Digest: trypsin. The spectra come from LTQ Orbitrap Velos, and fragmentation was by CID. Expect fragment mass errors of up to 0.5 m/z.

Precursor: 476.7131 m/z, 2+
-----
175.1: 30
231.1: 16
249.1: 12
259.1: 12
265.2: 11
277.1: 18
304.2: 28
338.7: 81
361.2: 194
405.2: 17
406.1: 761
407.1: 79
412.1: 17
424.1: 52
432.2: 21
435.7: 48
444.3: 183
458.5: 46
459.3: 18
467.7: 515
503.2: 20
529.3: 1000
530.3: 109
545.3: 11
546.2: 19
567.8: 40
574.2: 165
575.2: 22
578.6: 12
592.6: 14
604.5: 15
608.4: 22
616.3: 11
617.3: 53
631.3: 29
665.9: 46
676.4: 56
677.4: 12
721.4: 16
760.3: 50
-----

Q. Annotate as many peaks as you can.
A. y1 175.1, y2 304.2, y6++ 338.7, y3 361.2, b3-H2O 406.1, b3 424.1, y4 432.2, precursor-H2O++ 467.7, y5 529.3, y5 M+1 530.3, b5-H2O 574.2, b6-H2O 631.3, y6 676.4, y6 M+1 677.4, b7-H2O 760.3

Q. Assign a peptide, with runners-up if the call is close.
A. {"EFM(ox)PAGER": "secure, 99%"}

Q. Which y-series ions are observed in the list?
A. y1, y2, y3, y4, y5 and y6.